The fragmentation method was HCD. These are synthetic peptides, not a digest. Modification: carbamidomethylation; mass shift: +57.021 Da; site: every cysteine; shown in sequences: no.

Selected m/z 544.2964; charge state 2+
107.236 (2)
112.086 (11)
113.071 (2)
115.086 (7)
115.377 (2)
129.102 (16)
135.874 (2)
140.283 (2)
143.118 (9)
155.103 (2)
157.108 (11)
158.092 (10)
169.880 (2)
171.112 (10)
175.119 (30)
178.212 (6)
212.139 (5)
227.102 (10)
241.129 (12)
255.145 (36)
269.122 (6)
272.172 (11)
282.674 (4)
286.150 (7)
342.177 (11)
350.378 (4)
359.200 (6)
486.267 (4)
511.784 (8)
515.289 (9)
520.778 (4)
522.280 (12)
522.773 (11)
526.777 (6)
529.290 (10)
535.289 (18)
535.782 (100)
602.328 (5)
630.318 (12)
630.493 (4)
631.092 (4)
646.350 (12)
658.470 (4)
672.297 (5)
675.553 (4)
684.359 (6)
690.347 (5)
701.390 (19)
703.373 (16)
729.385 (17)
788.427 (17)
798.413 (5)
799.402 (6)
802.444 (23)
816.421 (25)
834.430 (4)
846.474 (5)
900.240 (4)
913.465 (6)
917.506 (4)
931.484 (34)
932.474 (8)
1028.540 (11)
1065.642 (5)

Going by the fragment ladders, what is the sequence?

Precursor m/z 544.2964 at 2+ works out to 1086.578 Da neutral mass.

y series, C-terminal end first, starting from the mass of water plus a proton (19.018):
y1 175.119: +156.101 = R
y2 272.172: +97.053 = P
y3 359.200: +87.028 = S
y 515.289: +156.089 = a gap that could be R, or G + V
y 602.328: +87.039 = S
y 703.373: +101.045 = T
y 802.444: +99.071 = V
y 931.484: +129.040 = E
End of the y ladder to MH+: 156.10 = R

b-ion ladder, read starting at the N-terminus, from a single proton (1.007):
b2 286.150: +285.143 = a gap that could be E + R, or V + W
b4 486.267: +200.117 = a gap that could be L/I + S, or T + V
b6 630.318: +144.051 = a gap that could be G + S
b7 729.385: +99.067 = V
b8 816.421: +87.036 = S
b9 913.465: +97.044 = P
MH+ minus water minus the last b ion: 156.11 = R

Across the two ladders, b 630.318 to the complement of y 515.289: 57.01 = G

REVTSGVSPR is the matched peptide, and its calculated mass is 1086.578 Da.

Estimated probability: 99%
Peak assignments:
112.086: imm. R-NH3
157.108: y(1)-H2O
158.092: y(1)-NH3
175.119: y(1)
255.145: y(2)-NH3
269.122: b(2)-NH3
272.172: y(2)
286.150: b(2)
342.177: y(3)-NH3
359.200: y(3)
486.267: b(4)
515.289: y(5)
535.289: prec-H2O 2+
535.782: prec-NH3 2+
602.328: y(6)
630.318: b(6)
701.390: a(7)
703.373: y(7)
729.385: b(7)
788.427: a(8)
798.413: b(8)-H2O
799.402: b(8)-NH3
802.444: y(8)
816.421: b(8)
913.465: b(9)
931.484: y(9)